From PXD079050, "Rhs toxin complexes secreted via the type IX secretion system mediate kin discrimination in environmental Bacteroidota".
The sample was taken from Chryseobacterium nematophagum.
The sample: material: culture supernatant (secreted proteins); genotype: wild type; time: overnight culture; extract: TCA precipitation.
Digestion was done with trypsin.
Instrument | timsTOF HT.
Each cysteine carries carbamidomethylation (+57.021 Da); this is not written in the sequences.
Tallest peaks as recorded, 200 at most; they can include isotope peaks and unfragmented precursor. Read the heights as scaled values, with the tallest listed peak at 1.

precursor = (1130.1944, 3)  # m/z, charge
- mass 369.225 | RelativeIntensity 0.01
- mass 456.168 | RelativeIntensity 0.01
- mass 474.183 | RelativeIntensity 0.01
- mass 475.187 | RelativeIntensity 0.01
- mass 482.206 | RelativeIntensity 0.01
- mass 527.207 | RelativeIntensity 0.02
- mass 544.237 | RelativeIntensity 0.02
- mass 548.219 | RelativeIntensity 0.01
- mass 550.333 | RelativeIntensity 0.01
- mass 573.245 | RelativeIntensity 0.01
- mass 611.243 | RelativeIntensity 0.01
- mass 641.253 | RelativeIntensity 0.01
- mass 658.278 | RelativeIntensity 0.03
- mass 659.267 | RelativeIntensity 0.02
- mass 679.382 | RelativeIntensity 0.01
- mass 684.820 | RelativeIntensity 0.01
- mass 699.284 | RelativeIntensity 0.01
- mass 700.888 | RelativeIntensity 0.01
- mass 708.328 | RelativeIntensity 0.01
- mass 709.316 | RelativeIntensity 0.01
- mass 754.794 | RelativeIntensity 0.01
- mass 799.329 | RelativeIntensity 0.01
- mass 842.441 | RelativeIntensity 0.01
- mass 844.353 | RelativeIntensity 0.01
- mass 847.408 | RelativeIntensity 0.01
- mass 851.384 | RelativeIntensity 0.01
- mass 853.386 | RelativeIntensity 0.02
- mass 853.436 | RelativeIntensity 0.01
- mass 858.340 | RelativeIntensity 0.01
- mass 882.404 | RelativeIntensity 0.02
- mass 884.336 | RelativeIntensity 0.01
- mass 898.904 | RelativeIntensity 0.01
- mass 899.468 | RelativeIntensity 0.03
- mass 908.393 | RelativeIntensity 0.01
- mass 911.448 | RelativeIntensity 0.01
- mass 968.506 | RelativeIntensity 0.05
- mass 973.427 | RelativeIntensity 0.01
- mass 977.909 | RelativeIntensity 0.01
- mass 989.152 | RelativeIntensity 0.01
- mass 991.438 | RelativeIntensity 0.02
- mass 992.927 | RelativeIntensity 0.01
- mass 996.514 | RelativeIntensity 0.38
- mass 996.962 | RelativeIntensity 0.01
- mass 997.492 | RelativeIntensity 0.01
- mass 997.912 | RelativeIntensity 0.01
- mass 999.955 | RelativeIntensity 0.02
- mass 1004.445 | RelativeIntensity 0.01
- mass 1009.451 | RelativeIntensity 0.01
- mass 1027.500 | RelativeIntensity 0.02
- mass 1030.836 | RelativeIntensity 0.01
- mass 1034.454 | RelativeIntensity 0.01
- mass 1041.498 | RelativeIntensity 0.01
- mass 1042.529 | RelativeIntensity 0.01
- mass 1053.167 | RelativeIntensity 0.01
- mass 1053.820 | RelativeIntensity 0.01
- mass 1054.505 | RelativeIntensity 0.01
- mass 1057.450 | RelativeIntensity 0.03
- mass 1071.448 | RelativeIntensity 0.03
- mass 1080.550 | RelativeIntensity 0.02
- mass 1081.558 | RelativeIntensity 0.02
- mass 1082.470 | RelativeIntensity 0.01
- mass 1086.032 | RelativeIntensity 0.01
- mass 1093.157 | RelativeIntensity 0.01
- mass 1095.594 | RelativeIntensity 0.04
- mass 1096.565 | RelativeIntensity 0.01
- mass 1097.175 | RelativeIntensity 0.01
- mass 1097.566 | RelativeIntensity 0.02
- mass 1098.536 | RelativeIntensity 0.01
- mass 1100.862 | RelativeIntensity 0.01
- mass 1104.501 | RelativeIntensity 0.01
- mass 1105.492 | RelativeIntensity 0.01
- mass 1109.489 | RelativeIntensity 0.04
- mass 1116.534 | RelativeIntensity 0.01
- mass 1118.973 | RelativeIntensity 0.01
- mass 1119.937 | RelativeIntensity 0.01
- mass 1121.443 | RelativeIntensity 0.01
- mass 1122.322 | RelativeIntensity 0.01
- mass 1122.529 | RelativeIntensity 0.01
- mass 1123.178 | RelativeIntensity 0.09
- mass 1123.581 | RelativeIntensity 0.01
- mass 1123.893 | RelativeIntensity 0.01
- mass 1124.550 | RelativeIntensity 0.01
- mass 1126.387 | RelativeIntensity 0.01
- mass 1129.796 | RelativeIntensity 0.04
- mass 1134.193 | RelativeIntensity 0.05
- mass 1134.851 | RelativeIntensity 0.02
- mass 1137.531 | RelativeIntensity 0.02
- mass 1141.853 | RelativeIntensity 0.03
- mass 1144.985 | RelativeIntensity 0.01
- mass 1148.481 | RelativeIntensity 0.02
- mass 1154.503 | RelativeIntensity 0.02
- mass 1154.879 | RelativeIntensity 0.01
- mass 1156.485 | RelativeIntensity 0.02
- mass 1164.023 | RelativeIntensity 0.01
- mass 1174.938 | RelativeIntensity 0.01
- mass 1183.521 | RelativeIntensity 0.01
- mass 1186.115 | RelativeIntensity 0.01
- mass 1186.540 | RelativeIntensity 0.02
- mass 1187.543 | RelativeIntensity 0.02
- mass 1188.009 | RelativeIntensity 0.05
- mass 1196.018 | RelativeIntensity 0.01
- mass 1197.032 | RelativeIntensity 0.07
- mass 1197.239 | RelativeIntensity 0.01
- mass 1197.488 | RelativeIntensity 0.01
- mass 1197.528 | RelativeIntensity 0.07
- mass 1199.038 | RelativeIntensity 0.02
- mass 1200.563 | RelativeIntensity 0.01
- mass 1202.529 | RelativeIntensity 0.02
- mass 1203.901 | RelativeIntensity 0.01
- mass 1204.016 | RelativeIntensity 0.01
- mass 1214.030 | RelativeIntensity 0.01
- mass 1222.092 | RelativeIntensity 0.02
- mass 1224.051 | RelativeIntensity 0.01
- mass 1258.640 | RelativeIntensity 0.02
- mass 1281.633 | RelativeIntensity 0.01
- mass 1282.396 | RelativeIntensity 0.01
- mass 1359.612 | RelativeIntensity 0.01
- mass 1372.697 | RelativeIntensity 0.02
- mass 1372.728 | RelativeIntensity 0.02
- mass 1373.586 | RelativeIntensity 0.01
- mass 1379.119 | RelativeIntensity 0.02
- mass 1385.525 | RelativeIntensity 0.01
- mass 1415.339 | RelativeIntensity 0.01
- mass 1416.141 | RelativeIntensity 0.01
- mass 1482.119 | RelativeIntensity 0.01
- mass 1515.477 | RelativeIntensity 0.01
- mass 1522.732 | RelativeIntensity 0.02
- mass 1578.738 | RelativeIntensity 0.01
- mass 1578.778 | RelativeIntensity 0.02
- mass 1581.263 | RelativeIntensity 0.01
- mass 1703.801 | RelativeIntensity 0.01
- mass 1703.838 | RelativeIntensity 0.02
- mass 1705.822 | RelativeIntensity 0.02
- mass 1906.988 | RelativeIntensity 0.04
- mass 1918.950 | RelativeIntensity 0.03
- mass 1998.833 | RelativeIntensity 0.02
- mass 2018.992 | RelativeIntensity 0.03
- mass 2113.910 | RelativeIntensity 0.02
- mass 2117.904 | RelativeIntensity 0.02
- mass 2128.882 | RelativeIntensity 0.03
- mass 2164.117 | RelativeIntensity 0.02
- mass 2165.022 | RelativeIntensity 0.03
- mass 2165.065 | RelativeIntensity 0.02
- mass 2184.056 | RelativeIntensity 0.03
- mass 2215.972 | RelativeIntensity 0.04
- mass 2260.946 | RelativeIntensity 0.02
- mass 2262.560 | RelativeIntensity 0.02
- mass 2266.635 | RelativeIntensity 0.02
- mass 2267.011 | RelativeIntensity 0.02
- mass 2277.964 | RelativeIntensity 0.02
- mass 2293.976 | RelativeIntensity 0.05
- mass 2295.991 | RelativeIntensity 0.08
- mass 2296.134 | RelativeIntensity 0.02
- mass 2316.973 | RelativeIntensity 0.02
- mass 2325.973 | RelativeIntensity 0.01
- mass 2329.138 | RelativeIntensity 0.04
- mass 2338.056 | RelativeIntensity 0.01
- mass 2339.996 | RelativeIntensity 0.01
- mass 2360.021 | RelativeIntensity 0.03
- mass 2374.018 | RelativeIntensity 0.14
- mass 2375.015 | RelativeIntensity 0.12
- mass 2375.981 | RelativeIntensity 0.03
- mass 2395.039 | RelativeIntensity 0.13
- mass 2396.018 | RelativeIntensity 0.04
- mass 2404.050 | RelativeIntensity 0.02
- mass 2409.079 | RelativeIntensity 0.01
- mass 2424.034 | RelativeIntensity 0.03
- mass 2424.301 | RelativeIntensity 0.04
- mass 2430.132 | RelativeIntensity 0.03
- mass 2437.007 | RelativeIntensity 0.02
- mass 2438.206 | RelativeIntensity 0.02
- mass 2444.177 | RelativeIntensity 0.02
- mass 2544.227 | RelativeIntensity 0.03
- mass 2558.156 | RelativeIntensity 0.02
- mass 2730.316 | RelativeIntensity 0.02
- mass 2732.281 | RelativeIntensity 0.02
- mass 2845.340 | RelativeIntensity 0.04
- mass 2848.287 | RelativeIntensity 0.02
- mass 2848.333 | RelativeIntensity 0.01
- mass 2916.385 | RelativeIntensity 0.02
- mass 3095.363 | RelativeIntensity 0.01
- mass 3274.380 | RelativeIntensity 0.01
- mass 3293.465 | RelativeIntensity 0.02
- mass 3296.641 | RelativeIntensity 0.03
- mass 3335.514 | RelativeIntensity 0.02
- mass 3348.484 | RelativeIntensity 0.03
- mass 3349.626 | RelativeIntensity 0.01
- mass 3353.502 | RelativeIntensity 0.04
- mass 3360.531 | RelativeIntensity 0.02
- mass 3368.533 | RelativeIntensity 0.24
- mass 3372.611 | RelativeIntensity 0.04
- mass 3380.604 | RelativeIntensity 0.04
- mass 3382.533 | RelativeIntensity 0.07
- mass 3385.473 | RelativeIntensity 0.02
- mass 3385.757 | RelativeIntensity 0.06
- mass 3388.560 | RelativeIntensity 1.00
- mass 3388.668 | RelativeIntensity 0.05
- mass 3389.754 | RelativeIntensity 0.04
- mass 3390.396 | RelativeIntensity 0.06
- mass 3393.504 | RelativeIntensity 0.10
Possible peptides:
1. ETQNAN[Deamidated]WTNFYSNIQGFNYVPGYEYVLR, probability 0.80
Neutral mass: 3387.561 Da
Matched peaks:
ion	m/z
p	3388.560
y8	996.514
b19	2293.976
y9	1095.594
y19	2329.138
y23	2845.340
y21	2544.227
y18-NH3	2165.022
y7	899.468
y17	2018.992
y22	2730.316
b18-NH3	2113.910
y11	1372.697
y10	1258.640
b5	544.237
y24	2916.385
b6	659.267
b5-NH3	527.207
y20 2+	1222.092
y5	679.382
y6	842.441
y4	550.333
b6-H2O	641.253
b4-NH3	456.168